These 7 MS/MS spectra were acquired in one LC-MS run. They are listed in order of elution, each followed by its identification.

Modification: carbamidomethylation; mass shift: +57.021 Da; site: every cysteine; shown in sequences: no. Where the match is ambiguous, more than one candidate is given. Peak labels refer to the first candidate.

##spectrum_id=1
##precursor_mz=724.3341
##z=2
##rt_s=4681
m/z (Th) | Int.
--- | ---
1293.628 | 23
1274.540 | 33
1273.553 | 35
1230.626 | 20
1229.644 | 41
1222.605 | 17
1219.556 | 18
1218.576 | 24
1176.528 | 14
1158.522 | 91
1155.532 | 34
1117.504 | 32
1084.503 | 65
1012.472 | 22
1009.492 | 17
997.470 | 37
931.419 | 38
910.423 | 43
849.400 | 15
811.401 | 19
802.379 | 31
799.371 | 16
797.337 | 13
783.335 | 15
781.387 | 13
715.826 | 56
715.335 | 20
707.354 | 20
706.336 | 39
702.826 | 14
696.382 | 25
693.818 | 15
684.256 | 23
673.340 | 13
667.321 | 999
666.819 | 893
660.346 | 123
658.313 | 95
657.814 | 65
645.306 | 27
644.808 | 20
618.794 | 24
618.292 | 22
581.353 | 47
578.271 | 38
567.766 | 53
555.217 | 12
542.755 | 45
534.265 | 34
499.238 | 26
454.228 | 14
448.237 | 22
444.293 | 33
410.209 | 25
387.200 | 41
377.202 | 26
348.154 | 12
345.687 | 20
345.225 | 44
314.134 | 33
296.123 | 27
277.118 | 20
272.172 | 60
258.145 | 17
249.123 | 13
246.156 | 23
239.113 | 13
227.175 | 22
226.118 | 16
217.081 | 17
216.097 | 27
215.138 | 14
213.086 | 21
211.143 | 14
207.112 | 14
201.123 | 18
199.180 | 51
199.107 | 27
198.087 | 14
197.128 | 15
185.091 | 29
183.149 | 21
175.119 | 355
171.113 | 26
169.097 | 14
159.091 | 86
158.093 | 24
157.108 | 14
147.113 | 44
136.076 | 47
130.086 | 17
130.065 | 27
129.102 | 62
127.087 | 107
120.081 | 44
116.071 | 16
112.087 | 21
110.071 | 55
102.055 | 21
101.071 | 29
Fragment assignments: 175.12: y1 | 387.20: y3 | 534.27: y4 | 345.69: y5^2 | 410.21: y6^2 | 567.77: y8^2 | 618.29: y9^2 | 666.82: y10^2 | 213.09: b2 | 314.13: b3 | 1158.52: b9 | 1273.55: b10 | 157.11: y1-18 | 158.09: y1-17 | 673.34: y5-17 | 802.38: y6-17 | 931.42: y7-17 | 1117.50: y8-17 | 657.81: y10-18^2 | 658.31: y10-17^2 | 296.12: b3-18 | 185.09: a2 | 715.34: parent-18^2 | 715.83: parent-17^2 | 171.11: int(PT-28) | 199.11: int(PT) | 799.37: int(PTWEER) | 102.06: immonium E | 112.09: immonium R-17 | 120.08: immonium F | 159.09: immonium W | 618.79: y9^2 M+1 | 667.32: y10^2 M+1
Ranked matches: {"DPTWEERFPDR": "99%"}
Cleavages seen: 9 of 10; Protein: All-trans-retinol 13,14-reductase (Retsat, Q64FW2); Location: 446-456; Order not shown by the fragments: W4-E5

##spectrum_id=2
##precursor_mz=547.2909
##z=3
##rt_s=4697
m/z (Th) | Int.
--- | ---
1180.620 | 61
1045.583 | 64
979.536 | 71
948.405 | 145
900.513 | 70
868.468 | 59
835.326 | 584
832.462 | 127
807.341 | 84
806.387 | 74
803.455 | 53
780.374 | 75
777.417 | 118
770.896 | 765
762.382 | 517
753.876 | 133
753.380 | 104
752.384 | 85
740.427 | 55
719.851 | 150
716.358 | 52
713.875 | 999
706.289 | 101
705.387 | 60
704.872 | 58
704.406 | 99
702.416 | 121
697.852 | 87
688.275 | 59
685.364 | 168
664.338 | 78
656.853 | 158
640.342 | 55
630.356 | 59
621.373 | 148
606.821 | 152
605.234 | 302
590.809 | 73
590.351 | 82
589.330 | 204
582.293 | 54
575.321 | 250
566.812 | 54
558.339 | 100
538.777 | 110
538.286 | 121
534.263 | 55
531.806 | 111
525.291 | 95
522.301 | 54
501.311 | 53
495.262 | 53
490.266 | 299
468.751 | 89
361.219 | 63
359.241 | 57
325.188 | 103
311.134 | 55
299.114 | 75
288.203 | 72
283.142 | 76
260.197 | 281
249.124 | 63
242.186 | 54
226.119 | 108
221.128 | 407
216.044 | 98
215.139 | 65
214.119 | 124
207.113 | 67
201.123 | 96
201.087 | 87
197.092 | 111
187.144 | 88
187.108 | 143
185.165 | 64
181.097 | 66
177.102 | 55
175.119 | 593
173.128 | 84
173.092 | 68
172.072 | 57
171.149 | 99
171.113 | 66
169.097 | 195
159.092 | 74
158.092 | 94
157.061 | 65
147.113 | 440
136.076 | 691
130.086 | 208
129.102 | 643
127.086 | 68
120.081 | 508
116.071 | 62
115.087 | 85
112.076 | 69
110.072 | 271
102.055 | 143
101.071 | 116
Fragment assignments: 175.12: y1 | 359.24: y3 | 522.30: y4 | 621.37: y5 | 531.81: y9^2 | 575.32: y10^2 | 656.85: y11^2 | 685.36: y12^2 | 713.88: y13^2 | 770.90: y14^2 | 214.12: b2 | 697.85: b13^2 | 158.09: y1-17 | 1045.58: y9-17 | 566.81: y10-17^2 | 704.87: y13-18^2 | 762.38: y14-17^2 | 197.09: b2-17 | 311.13: b4-17 | 534.26: int(RDVY) | 136.08: immonium Y
Ranked matches: {"VNGGYSGLRDVYIAR": "99%"}
Cleavages seen: 11 of 14; Order not shown by the fragments: G7-D10

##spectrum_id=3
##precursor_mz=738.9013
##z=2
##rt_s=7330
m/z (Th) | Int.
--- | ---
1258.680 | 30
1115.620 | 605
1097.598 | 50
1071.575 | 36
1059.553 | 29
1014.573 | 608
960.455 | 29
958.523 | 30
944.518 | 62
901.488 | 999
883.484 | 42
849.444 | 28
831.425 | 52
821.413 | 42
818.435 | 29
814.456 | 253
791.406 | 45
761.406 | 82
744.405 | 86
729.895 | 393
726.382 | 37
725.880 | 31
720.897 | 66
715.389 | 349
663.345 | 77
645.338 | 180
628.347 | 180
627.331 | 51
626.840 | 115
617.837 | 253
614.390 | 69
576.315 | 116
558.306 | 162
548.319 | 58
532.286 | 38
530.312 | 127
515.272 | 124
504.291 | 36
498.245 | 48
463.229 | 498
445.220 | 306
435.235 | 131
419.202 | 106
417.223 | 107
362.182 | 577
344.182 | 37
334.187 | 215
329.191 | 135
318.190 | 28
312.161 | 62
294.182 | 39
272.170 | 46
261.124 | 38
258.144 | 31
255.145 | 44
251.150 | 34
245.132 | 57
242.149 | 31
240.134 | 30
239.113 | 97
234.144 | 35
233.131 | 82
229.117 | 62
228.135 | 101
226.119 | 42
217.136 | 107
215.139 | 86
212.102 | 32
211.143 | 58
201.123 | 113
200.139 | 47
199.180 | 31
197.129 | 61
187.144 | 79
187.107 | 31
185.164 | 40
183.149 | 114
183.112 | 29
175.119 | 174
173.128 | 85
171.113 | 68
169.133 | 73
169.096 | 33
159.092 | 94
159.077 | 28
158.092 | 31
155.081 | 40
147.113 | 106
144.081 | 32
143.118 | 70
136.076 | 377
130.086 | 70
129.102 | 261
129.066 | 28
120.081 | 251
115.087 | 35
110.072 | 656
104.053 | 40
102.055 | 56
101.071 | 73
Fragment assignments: 175.12: y1 | 272.17: y2 | 329.19: y3 | 515.27: y4 | 715.39: y6 | 814.46: y7 | 901.49: y8 | 1014.57: y9 | 1115.62: y10 | 626.84: y11^2 | 362.18: b3 | 463.23: b4 | 576.32: b5 | 663.35: b6 | 849.44: b8 | 158.09: y1-17 | 255.15: y2-17 | 498.25: y4-17 | 883.48: y8-18 | 617.84: y11-18^2 | 445.22: b4-18 | 645.34: b6-18 | 744.41: b7-18 | 944.52: b9-18 | 197.13: a2 | 334.19: a3 | 435.24: a4 | 548.32: a5 | 729.90: parent-18^2 | 155.08: int(GP) | 169.10: int(SV-18) | 173.13: int(LS-28) | 183.11: int(LS-18) | 187.11: int(SV) | 187.14: int(TL-28) | 201.12: int(LS) | 215.14: int(TL) | 239.11: int(HT) | 251.15: int(LH) | 101.07: immonium Q | 110.07: immonium H | 159.09: immonium W
Ranked matches: {"[Gln->pyro-Glu]-QLHTLSVSLWGPR": "99%"}
Cleavages seen: 11 of 12; Protein: Carbonic anhydrase 9 (Ca9, Q8VHB5); Location: 334-346; Order not shown by the fragments: Q1-L2

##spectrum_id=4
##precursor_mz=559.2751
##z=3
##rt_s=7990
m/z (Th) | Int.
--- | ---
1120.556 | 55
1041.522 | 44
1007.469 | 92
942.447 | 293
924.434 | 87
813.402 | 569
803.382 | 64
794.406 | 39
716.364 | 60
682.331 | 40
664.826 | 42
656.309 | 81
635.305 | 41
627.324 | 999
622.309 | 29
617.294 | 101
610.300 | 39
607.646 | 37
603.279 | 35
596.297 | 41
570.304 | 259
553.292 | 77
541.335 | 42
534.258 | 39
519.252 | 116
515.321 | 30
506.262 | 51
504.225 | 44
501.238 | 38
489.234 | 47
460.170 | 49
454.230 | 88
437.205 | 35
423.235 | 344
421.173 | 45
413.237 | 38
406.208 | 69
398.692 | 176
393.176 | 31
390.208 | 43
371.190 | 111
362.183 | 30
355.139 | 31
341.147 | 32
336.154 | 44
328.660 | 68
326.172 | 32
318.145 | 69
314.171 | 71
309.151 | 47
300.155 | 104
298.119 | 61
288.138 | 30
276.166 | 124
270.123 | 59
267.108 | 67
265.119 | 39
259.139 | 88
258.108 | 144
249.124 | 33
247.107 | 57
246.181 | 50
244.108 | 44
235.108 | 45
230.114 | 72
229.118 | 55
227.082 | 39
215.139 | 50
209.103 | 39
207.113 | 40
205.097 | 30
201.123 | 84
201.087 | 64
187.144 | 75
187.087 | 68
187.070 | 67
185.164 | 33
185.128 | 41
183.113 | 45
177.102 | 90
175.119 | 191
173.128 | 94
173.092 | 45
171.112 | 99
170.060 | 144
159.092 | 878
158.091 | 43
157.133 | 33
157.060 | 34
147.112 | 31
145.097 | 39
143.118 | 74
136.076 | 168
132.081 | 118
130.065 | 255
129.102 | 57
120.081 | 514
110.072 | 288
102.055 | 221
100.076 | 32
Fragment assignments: 175.12: y1 | 276.17: y2 | 423.24: y3 | 570.30: y4 | 627.32: y5 | 813.40: y6 | 942.45: y7 | 1041.52: y8 | 171.11: b2 | 300.16: b3 | 371.19: b4 | 534.26: b5 | 635.31: b6 | 158.09: y1-17 | 259.14: y2-17 | 406.21: y3-17 | 610.30: y5-17 | 398.69: y6-17^2 | 924.43: y7-18 | 617.29: b6-18 | 716.36: b7-18 | 143.12: a2 | 506.26: a5 | 173.13: int(TV-28) | 177.10: int(GF-28) | 183.11: int(TV-18) | 187.07: int(GE) | 201.09: int(EA) | 201.12: int(TV) | 205.10: int(GF) | 207.11: int(AY-28) | 229.12: int(VE) | 235.11: int(AY) | 244.11: int(WG) | 247.11: int(YT-18) | 249.12: int(FT) | 258.11: int(GEA) | 265.12: int(YT) | 318.15: int(AYT-18) | 336.15: int(AYT) | 421.17: int(GEAY) | 102.06: immonium E | 120.08: immonium F | 136.08: immonium Y | 159.09: immonium W
Ranked matches: {"LGEAYTVEWGFFTR": "99%"}
Cleavages seen: 12 of 13; Protein: Sucrase-isomaltase, intestinal (Mgam, A0A571BF69); Location: 1815-1828; Order not shown by the fragments: L1-G2
Likely co-fragmented peptide: ATIEHEILHALGFFHEQSR, charge 4, m/z 559.54; its peaks: 173.09: b2 | 390.21: y3 | 519.25: y4 | 656.31: y5 | 794.41: b7 | 803.38: y6 | 1007.47: y8 | 1120.56: y9

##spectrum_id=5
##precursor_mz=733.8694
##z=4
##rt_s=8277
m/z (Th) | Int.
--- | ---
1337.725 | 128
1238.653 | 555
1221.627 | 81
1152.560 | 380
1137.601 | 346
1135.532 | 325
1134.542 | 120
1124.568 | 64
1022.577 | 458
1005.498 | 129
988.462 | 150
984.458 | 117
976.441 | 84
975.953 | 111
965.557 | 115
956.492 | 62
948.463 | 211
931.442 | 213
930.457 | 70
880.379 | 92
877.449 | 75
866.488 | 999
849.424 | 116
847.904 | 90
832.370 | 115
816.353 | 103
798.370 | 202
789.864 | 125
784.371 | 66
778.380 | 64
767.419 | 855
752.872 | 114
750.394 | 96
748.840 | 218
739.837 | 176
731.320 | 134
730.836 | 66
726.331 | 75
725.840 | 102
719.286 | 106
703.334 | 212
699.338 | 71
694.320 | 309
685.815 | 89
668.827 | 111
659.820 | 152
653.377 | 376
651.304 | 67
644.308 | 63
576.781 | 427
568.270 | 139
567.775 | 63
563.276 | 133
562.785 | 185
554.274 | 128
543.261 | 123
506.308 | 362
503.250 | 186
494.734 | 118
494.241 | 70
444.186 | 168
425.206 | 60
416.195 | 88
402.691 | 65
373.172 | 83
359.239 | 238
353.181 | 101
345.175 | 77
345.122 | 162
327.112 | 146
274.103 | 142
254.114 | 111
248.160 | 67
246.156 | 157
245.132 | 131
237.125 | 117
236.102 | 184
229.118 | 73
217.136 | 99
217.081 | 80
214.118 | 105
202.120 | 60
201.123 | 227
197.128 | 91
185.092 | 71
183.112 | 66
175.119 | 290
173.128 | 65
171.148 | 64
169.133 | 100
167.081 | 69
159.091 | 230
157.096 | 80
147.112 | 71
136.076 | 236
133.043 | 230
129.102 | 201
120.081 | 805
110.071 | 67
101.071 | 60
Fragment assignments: 175.12: y1 | 246.16: y2 | 359.24: y3 | 506.31: y4 | 653.38: y5 | 767.42: y6 | 866.49: y7 | 965.56: y8 | 1022.58: y9 | 1137.60: y10 | 1238.65: y11 | 1337.73: y12 | 425.21: b7^2 | 948.46: b8 | 1005.50: b9 | 503.25: b9^2 | 1152.56: b10 | 576.78: b10^2 | 668.83: b12^2 | 748.84: b13^2 | 798.37: b14^2 | 847.90: b15^2 | 984.46: b18^2 | 750.39: y6-17 | 1221.63: y11-17 | 719.29: b6-17 | 832.37: b7-17 | 416.20: b7-18^2 | 930.46: b8-18 | 931.44: b8-17 | 988.46: b9-17 | 494.24: b9-18^2 | 494.73: b9-17^2 | 1134.54: b10-18 | 1135.53: b10-17 | 567.78: b10-18^2 | 568.27: b10-17^2 | 659.82: b12-18^2 | 739.84: b13-18^2 | 789.86: b14-17^2 | 975.95: b18-17^2 | 101.07: a1 | 1124.57: a10 | 129.10: int(VG-28) | 157.10: int(VG) | 167.08: int(PS-18) | 173.13: int(VT-28) | 183.11: int(VT-18) | 185.09: int(PS) | 201.12: int(VT) | 214.12: int(VN) | 217.08: int(TD) | 274.10: int(TDG) | 327.11: int(PSC-18) | 345.12: int(PSC) | 373.17: int(VTDG) | 543.26: int(PSCVV) | 644.31: int(PSCVVT) | 110.07: immonium H | 120.08: immonium F | 133.04: immonium C(cam)
Ranked matches: {"QGFHHELVGFPSCVVTDGVVNFFLAR": "99%"}
Cleavages seen: 18 of 25; Protein: Beta-1,4 N-acetylgalactosaminyltransferase 1 (B4galnt1, Q09200); Location: 417-442; Order not shown by the fragments: Q1-L7, P11-S12

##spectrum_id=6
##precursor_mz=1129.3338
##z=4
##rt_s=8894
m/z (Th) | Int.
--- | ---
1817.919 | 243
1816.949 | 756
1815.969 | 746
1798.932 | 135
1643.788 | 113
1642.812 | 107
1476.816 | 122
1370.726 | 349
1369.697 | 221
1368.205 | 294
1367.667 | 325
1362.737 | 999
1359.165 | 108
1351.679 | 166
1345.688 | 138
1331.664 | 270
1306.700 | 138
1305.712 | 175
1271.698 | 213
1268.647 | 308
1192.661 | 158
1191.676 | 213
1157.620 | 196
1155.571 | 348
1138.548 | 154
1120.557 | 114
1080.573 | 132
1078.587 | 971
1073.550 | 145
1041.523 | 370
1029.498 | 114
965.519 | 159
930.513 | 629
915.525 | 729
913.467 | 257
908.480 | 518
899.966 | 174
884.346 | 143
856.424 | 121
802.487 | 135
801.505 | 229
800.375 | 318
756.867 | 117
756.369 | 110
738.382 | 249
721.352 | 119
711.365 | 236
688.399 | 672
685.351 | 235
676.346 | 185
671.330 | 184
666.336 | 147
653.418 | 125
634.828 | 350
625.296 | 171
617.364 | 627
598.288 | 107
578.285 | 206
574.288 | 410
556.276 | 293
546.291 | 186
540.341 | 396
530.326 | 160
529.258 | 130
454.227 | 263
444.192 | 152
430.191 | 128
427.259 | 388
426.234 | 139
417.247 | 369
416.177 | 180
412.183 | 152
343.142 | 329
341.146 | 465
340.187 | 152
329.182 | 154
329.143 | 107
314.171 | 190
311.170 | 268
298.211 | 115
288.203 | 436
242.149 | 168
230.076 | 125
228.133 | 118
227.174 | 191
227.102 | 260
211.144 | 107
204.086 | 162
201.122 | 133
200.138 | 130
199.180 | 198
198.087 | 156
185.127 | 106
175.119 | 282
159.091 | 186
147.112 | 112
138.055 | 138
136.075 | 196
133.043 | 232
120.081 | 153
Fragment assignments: 175.12: y1 | 288.20: y2 | 417.25: y3 | 530.33: y4 | 617.36: y5 | 688.40: y6 | 915.53: y8 | 1078.59: y9 | 1191.68: y10 | 1305.71: y11 | 1362.74: y12 | 1815.97: y16 | 908.48: y16^2 | 211.14: b2 | 340.19: b3 | 574.29: b5 | 671.33: b6 | 800.38: b7 | 913.47: b8 | 1041.52: b9 | 1155.57: b10 | 1268.65: b11 | 1369.70: b12 | 1642.81: b14 | 1798.93: y16-17 | 899.97: y16-17^2 | 556.28: b5-18 | 1138.55: b10-17 | 1351.68: b12-18 | 546.29: a5 | 185.13: int(LA) | 200.14: int(NL-28) | 201.12: int(LS) | 227.10: int(PE) | 228.13: int(NL) | 230.08: int(ND) | 242.15: int(LQ) | 311.17: int(NLT-18) | 329.14: int(VND) | 329.18: int(NLT) | 341.15: int(PEN) | 416.18: int(SVND) | 426.23: int(QSLP) | 430.19: int(NDIS) | 454.23: int(LPEN) | 625.30: int(PENIGN) | 120.08: immonium F | 133.04: immonium C(cam) | 136.08: immonium Y
Ranked matches: {"LPESFPELQNLTCLSVNDISLQSLPENIGNLYNLASLELR": "98%"}
Cleavages seen: 23 of 39; Protein: Leucine-rich repeat-containing protein 1 (Lrrc1, Q80VQ1); Location: 120-159; Order not shown by the fragments: L1-P2, S4-F5, C13-L14, S15-L24, P25-I28, N33-L34

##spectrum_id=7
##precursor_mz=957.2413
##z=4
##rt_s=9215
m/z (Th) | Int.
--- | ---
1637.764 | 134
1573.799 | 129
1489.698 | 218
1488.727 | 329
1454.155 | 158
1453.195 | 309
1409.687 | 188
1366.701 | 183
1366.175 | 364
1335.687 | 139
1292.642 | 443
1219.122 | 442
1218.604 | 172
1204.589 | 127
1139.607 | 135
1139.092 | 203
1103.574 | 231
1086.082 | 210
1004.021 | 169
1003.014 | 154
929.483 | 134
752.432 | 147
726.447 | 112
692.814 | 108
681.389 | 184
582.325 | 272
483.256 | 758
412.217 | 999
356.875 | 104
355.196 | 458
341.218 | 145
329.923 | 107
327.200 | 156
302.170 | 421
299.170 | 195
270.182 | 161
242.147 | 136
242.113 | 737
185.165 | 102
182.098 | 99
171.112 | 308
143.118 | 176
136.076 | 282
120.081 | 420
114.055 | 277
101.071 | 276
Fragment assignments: 1335.69: y11 | 929.48: y16^2 | 1003.01: y17^2 | 1218.60: y21^2 | 114.06: b1 | 242.11: b2 | 355.20: b3 | 412.22: b4 | 483.26: b5 | 582.33: b6 | 681.39: b7 | 752.43: b8 | 1204.59: y10-18 | 327.20: a3 | 143.12: int(LG-28) | 171.11: int(LG) | 242.15: int(QL) | 270.18: int(AVV) | 299.17: int(QLG) | 341.22: int(LGAV) | 101.07: immonium Q | 120.08: immonium F | 136.08: immonium Y
Ranked matches: {"[Acetyl]-AQLGAVVAVASSFFCASLFSAVHKIEEGHIGVYYR": "90%"}
Cleavages seen: 12 of 34; Protein: Erlin-2 (Erlin2, Q8BFZ9); Location: 2-36; Order not shown by the fragments: V9-F14, C15-L18, S20-K24, I25-R35

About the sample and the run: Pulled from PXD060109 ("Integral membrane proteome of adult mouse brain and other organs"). Organism of origin: Mus musculus. Sample details: genotype: wild type; material: intestine; extract: integral membrane fraction (carbonate-extracted); time: adult. The peptides result from digestion with trypsin.